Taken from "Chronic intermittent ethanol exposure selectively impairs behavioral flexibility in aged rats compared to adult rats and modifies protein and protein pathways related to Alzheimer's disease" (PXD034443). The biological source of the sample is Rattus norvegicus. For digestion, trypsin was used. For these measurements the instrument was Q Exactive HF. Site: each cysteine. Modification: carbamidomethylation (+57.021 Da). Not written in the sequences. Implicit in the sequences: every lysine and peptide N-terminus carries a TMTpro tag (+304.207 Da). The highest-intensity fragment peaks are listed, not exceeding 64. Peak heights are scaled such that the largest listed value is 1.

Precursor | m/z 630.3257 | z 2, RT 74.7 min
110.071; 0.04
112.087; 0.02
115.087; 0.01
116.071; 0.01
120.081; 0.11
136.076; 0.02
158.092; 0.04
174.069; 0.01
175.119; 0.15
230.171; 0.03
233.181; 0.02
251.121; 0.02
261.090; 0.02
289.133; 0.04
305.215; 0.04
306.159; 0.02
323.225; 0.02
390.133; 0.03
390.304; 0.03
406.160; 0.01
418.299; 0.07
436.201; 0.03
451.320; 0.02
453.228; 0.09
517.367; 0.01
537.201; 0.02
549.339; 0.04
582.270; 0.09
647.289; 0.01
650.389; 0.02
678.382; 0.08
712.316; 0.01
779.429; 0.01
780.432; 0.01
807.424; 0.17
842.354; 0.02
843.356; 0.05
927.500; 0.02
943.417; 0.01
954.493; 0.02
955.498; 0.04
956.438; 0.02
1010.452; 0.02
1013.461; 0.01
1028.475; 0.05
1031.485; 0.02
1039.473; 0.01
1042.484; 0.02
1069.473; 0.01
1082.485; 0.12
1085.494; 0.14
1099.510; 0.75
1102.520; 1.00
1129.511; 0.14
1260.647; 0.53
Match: IMEEFMR
Confidence: confident, 99%
Molecular formula: C49[13C]7H91N11[15N]2O15S2
Calculated monoisotopic mass: 1258.6375 Da
Precursor error: -0.5 ppm
Matched intensity: 26%
Backbone bonds with an ion: 6 of 6
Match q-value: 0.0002
Protein: Outer kinetochore KNL1 complex subunit ZWINT (Zwint, Q8VIL3)
Residues: 59-65
Organism: Rattus norvegicus
Measured neutral mass: 1258.637 Da
Ions assigned: imm. R-17 = 112.087, imm. F = 120.081, y1-17 = 158.092, y1 = 175.119, y2-17 = 289.133, intact tag = 305.215, y2 = 306.159, internal MEE = 390.133, a1 = 390.304, internal EEF = 406.160, b1 = 418.299, y3-17 = 436.201, y3 = 453.228, internal MEEF = 537.201, b2 = 549.339, y4 = 582.270, a3 = 650.389, b3 = 678.382, a4 = 779.429, b4 = 807.424, y6 = 842.354, b5 = 954.493